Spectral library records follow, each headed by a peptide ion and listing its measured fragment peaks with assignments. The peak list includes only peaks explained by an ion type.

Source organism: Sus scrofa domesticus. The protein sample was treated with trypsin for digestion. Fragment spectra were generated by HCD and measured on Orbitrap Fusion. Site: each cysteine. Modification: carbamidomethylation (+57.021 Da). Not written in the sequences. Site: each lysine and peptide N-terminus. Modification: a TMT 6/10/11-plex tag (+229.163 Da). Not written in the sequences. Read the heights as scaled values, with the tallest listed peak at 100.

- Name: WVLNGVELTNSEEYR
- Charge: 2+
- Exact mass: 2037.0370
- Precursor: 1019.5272
idx	m/z	Abundance [%]	label
1	136.0753	7	immonium Y
2	158.0921	7	y1-NH3
3	175.1186	20	y1
4	230.1698	100	cleaved tag
5	321.1559	5	y2-NH3
6	338.1819	21	y2
7	388.2542	16	a1
8	416.2494	43	b1
9	467.2238	6	y3
10	487.3221	7	a2
11	515.3176	33	b2
12	628.4013	13	b3
13	742.4446	10	b4
14	797.3423	3	y6
15	799.4669	10	b5
16	870.5394	3	a6
17	898.3903	5	y7
18	898.5328	8	b6
19	1010.5287	7	precursor-H2O++
20	1011.0114	9	precursor-NH3++
21	1027.5768	10	b7
22	1140.5144	5	y9
23	1140.6521	3	b8
24	1296.6062	7	y11
25	1410.6481	4	y12
26	1523.7303	5	y13
27	1524.7343	5	y13 isotope
Posterior probability: 99%

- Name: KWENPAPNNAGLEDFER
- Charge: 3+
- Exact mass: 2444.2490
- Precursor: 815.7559
idx	m/z	Abundance [%]	label
1	120.0806	4	immonium F
2	159.0915	4	immonium W
3	175.1186	21	y1
4	212.1025	10	internal NP
5	226.1182	4	y3++
6	230.1698	54	cleaved tag
7	294.2175	7	b1++
8	304.1619	4	y2
9	326.1458	6	internal PNN
10	387.2572	6	b2++
11	451.2298	26	y3
12	451.7784	28	b3++
13	500.2885	6	b4-NH3++
14	508.7999	100	b4++
15	557.3260	52	b5++
16	566.2565	10	y4
17	584.3365	5	b6-NH3++
18	587.4283	9	b1
19	592.8444	37	b6++
20	631.2935	5	y11++
21	695.2968	5	y5
22	755.4136	5	b9++
23	790.9383	4	b10++
24	810.0834	5	precursor-NH3+++
25	819.4420	3	b11++
26	865.4034	14	y7
27	902.5511	6	b3
28	936.4407	9	y8
29	1016.5897	21	b4
30	1050.4845	10	y9
31	1113.6423	4	b5
32	1156.6807	4	a6
33	1164.5258	7	y10
34	1184.6809	7	b6
35	1244.5510	4	y11-NH3
36	1261.5771	37	y11
37	1429.6693	4	y13
Posterior probability: 99%